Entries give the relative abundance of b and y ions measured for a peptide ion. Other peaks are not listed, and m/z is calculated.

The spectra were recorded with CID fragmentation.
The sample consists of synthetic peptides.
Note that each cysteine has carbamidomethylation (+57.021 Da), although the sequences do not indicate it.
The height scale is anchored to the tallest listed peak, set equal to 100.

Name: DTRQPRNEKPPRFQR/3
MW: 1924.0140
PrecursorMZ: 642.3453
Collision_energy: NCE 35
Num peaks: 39
217.082 1 b2
225.627 1 y3++
251.124 1 b4++
303.178 1 y2
303.677 1 y4++
352.204 1 y5++
373.183 3 b3
377.701 4 b6++
400.730 5 y6++
434.723 6 b7++
450.246 4 y3
464.777 47 y7++
499.244 30 b8++
501.242 4 b4
529.299 8 y8++
563.292 16 b9++
586.320 9 y9++
598.294 94 b5
606.347 100 y4
611.818 14 b10++
660.344 2 b11++
664.371 1 y10++
703.400 2 y5
712.897 13 y11++
738.395 3 b12++
754.395 5 b6
776.926 9 y12++
800.453 9 y6
811.929 3 b13++
854.977 3 y13++
868.438 10 b7
875.958 25 b14++
905.501 1 y14++
928.548 11 y7
997.481 5 b8
1057.590 1 y8
1125.576 1 b9
1171.633 1 y9
1222.629 1 b10

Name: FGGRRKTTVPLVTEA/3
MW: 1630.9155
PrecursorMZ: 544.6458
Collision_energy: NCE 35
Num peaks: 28
205.097 1 b2
219.098 4 y2
262.119 1 b3
320.145 9 y3
402.235 2 b7++
418.220 1 b4
419.214 2 y4
452.759 5 b8++
502.293 9 b9++
532.298 9 y5
550.820 1 b10++
574.321 1 b5
607.362 10 b11++
607.859 10 y11++
629.350 3 y6
656.896 100 b12++
685.909 4 y12++
702.416 2 b6
707.420 53 b13++
714.420 11 y13++
728.419 1 y7
742.931 1 y14++
771.941 31 b14++
803.464 1 b7
829.467 1 y8
904.511 6 b8
930.514 1 y9
1003.580 1 b9

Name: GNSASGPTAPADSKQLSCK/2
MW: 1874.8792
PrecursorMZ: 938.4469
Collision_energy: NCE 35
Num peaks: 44
307.143 2 y2
330.141 1 b4
394.175 5 y3
417.173 1 b5
474.194 1 b6
507.260 3 y4
567.285 2 y10++
571.247 1 b7
602.803 2 y11++
621.291 1 b14++
635.318 4 y5
653.327 1 y12++
672.295 2 b8
685.321 1 b15++
701.853 8 y13++
730.364 13 y14++
741.863 1 b16++
743.332 8 b9
763.413 2 y6
773.880 15 y15++
785.379 1 b17++
809.399 6 y16++
840.385 1 b10
850.445 32 y7
852.915 8 y17++
865.394 2 b18++
909.936 1 y18++
911.422 2 b11
965.472 6 y8
1026.449 11 b12
1036.509 2 y9
1113.481 1 b13
1133.562 100 y10
1204.599 13 y11
1241.576 3 b14
1305.647 2 y12
1369.634 3 b15
1402.699 15 y13
1459.721 9 y14
1482.718 9 b16
1546.753 6 y15
1569.750 3 b17
1617.790 1 y16
1729.781 1 b18

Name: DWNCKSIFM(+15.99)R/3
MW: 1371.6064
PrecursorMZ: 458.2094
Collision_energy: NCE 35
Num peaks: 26
175.119 1 y1
235.115 4 y3++
291.657 2 y4++
302.114 13 b2
322.154 3 y2
335.173 1 y5++
352.645 3 b5++
396.161 4 b6++
399.221 2 y6++
416.156 1 b3
469.223 30 y3
479.236 11 y7++
526.237 1 b8++
536.257 100 y8++
576.187 2 b4
582.307 4 y4
599.755 1 b9++
629.297 1 y9++
669.339 4 y5
704.282 2 b5
791.314 5 b6
797.434 1 y6
904.398 1 b7
957.464 1 y7
1051.467 1 b8
1071.507 1 y8

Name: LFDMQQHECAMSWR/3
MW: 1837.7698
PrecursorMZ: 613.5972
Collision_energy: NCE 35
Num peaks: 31
175.119 1 y1
181.103 1 y2++
261.160 5 b2
290.139 1 y4++
325.658 1 y5++
361.198 1 y2
376.187 4 b3
448.230 2 y3
450.705 1 b7++
470.194 1 y7++
507.227 1 b4
515.227 1 b8++
538.724 3 y8++
579.271 3 y4
595.242 17 b9++
602.753 6 y9++
635.286 2 b5
650.308 2 y5
666.782 4 y10++
696.281 1 b11++
732.302 16 y11++
763.344 1 b6
789.816 100 y12++
810.339 1 y6
832.836 1 b13++
863.350 15 y13++
900.403 1 b7
939.381 1 y7
1029.446 1 b8
1076.440 1 y8
1204.499 1 y9